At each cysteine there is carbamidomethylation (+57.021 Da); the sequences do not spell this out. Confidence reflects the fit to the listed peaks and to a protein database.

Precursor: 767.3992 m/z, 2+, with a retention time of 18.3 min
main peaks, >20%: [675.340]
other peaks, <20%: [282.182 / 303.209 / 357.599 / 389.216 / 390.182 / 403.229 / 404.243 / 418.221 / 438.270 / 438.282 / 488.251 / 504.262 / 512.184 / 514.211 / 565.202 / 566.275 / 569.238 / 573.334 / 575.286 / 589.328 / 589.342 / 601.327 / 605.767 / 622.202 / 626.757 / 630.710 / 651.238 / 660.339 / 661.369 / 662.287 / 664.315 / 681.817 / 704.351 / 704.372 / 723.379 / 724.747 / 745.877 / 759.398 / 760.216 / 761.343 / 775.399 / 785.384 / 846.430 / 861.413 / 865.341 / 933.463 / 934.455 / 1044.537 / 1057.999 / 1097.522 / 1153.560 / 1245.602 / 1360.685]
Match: AIPVGYSAADVSEVR
Probability: 99%
Modifications: none
Calculated mass: 1532.7835 Da
Explained intensity: 64%
Backbone bonds with an ion: 11 of 14
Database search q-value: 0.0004
Residues the ladder does not order: A1-I2, E13-R15
Fragment matches: 675.34: y13++ | 933.46: y9+ | 1153.56: y11+ | 775.40: y7+ | 403.23: y3+ | 438.27: b5+ | 282.18: b3+ | 589.33: y5+ | 1044.54: b11+ | 723.38: y14-NH3++ | 704.35: y6+ | 601.33: b6+ | 573.33: a6+ | 846.43: y8+ | 759.40: b8+

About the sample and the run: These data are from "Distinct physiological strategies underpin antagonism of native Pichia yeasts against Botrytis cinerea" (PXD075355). Organisms in this study: Pichia kudriavzevii and Pichia kluyveri. Sample details: material: cells from culture; treatment: mono-culture. Proteins were proteolysed with trypsin. Acquired on timsTOF Pro.